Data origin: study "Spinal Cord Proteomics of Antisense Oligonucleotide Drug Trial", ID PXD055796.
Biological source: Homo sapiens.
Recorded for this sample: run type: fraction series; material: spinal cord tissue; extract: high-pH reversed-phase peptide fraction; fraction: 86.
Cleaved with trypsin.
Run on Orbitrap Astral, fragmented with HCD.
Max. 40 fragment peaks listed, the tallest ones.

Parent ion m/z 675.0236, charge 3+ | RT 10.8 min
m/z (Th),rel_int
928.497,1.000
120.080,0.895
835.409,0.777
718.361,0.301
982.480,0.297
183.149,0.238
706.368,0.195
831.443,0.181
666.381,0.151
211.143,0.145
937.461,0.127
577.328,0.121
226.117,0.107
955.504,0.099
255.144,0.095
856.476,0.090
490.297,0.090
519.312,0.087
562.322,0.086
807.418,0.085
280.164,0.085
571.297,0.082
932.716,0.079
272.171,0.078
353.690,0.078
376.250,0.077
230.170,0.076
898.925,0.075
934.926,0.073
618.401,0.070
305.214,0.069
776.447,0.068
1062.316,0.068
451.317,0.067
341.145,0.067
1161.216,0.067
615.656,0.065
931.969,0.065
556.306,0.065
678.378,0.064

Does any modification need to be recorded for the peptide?
Yes, modified as follows: a TMTpro tag on the N-terminus.

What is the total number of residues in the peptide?
The peptide is 15 residues long.

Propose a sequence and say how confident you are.
1) [TMTpro]-ANSEEFIPIFANNPR [0.99]

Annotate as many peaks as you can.
272.17 y2 | 571.30 y5 | 718.36 y6 | 831.44 y7 | 928.50 y8 | 376.25 b1 | 490.30 b2 | 577.33 b3 | 706.37 b4 | 835.41 b5 | 982.48 b6 | 255.14 y2-NH3 | 678.38 a4 | 807.42 a5 | 183.15 internal-IP-CO | 211.14 internal-IP | 120.08 imm. F | 305.21 intact tag

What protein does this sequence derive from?
Vacuolar protein sorting-associated protein 11 homolog (VPS11, Q9H270), residues 588 to 602.

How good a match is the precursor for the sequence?
m/z calculated: 675.0238. Resulting error: -0.3 ppm.

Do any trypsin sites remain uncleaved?
No.